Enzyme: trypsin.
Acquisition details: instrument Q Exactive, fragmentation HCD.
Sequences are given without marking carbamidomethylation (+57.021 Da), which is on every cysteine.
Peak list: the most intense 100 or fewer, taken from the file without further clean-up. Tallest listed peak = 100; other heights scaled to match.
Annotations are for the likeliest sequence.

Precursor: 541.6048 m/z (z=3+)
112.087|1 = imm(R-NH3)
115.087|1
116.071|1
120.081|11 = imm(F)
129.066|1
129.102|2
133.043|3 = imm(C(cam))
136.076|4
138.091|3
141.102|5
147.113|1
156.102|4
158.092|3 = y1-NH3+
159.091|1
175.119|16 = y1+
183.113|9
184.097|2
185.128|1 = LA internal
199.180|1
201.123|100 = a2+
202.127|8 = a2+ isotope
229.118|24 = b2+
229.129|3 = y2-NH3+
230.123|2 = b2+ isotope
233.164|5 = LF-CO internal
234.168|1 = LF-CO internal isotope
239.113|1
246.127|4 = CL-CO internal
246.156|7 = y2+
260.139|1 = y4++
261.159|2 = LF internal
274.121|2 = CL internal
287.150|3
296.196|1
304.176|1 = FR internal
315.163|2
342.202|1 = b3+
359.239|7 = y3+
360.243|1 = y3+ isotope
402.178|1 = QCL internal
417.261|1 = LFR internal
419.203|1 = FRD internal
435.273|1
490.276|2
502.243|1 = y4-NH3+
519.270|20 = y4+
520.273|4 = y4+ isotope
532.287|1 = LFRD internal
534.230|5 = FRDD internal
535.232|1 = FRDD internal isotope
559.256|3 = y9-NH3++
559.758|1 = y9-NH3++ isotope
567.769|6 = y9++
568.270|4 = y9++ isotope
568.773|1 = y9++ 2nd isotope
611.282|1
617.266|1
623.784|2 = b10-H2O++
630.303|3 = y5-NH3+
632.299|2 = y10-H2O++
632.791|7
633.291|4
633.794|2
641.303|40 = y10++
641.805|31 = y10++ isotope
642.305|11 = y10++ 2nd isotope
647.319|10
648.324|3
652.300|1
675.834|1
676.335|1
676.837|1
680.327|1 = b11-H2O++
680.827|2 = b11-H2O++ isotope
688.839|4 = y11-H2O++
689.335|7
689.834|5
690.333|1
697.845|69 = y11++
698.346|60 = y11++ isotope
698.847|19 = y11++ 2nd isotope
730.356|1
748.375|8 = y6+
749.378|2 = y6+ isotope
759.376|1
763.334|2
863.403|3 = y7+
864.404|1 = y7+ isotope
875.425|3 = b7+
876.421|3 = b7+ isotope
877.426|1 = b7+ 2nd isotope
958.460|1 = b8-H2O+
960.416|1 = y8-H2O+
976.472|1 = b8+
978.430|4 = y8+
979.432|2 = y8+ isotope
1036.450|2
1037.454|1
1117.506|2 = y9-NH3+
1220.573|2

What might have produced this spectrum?
DLLFRDDTQCLAR
Match confidence: 0.99

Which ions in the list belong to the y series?
y1, y2, y3, y4, y6, y7, y8, y9, y10 and y11.

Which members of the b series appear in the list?
b2, b3, b7 and b8.

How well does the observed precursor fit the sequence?
The theoretical value, m/z 541.6034, yields a relative error of +2.7 ppm.

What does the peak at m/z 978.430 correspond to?
The identity of the m/z 978.430 peak is y8+: the last 8 residues (DDTQCLAR), charge 1+.